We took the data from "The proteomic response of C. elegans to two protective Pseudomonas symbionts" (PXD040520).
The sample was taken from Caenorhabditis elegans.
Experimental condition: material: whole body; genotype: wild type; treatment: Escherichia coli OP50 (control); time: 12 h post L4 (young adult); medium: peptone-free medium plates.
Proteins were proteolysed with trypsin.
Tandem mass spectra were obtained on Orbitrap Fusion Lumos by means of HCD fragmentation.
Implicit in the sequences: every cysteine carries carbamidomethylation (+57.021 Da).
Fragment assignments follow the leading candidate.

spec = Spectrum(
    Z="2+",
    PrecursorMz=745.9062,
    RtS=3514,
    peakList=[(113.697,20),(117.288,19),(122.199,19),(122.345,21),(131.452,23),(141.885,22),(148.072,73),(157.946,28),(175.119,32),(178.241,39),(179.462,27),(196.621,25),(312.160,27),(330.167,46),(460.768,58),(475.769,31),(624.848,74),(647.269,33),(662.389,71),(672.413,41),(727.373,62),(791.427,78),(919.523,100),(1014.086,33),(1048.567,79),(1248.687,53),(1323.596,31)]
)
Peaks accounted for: y8 = 919.523 | y9 = 1048.567 | y7 = 791.427 | y11^2 = 624.848 | y6 = 662.389 | y11 = 1248.687 | b3 = 330.167 | y1 = 175.119 | b3-H2O = 312.160
Candidates, best first:
  LESIEKESTTVVR - low
  LESLEKESTTVVR - low
These differ only by I and L, which have the same mass.